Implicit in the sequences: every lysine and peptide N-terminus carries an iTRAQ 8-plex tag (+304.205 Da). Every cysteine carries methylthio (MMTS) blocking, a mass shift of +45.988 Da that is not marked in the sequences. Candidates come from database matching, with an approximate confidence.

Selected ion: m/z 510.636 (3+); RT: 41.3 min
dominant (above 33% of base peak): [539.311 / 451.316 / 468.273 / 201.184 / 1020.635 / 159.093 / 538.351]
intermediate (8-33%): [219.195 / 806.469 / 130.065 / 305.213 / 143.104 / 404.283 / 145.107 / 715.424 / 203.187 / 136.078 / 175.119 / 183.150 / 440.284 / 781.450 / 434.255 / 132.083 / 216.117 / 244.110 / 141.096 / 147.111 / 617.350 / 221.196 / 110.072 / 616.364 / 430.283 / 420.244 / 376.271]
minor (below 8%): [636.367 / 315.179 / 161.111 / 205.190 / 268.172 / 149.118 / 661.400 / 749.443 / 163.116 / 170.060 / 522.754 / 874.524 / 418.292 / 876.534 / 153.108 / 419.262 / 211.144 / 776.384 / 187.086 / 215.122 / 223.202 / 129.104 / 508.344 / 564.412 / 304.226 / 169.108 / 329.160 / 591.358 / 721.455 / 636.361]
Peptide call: YAPLGWSK
Confidence: 99%
Close rivals: none found
Modified residues: only the fixed ones
Molecular formula: C59[13C]14H112N16[15N]2O17
Monoisotopic mass: 1528.8863 Da
Share of listed intensity explained: 45%
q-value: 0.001
From protein: Cytoplasmic dynein 1 heavy chain 1 (DYNC1H1, Q14204)
Order taken from the database: none
Assigned peaks: immonium Y = 136.078, immonium W = 159.093, int(PL-CO) = 183.150, int(PL) = 211.144, whole tag = 305.213, a1+ = 440.284, y1+ = 451.316, b1+ = 468.273, y2+ = 538.351, b2+ = 539.311, b3+ = 636.367, a4+ = 721.455, b4+ = 749.443, y4+ = 781.450, b5+ = 806.469

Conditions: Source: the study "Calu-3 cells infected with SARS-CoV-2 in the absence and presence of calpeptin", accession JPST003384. Sampled organism(s): Homo sapiens. Recorded for this sample: strain: Calu-3; material: cells. Peptides were generated by digestion with trypsin. The spectra were recorded on TripleTOF 5600.